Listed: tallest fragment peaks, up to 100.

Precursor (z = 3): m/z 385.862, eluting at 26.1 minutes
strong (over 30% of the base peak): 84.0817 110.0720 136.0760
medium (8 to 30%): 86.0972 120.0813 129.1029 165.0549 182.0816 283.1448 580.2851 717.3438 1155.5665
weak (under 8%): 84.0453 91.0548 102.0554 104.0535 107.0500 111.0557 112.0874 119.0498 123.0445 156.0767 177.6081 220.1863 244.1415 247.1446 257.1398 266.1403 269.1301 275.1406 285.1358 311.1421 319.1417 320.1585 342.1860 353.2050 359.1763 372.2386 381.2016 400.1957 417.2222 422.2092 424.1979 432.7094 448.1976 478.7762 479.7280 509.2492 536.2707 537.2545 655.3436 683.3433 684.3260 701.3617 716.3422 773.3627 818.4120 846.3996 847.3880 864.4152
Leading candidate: KYFHARGNY
Assignment confidence: 0.99
Modified residues: none | Molecular formula: C54H74N16O13 | Calculated mass: 1154.5621 Da | Bonds covered: 5 of 8 | Observed mass: 1154.564 Da | Order taken from the database: K1-Y2, R6-N8
Marked peaks: 84.0817 imm. K-NH3; 110.0720 imm. H; 112.0874 imm. R-NH3; 120.0813 imm. F; 136.0760 imm. Y; 182.0816 y1; 257.1398 internal-FH-CO; 275.1406 b2-NH3; 283.1448 internal-YF-CO; 285.1358 internal-FH; 311.1421 internal-YF; 359.1763 y6²⁺; 422.2092 b3-NH3; 424.1979 y7-NH3²⁺; 432.7094 y7²⁺; 448.1976 internal-YFH; 509.2492 y4; 580.2851 y5; 717.3438 y6; 847.3880 y7-NH3; 864.4152 y7; 1155.5665 parent

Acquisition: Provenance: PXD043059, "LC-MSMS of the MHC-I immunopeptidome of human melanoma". Sample: Homo sapiens. Recorded for this sample: extract: MHC class I immunoprecipitated peptides. A protease was not used on the sample before the peptides were measured. What were the spectra measured on? orbitrap.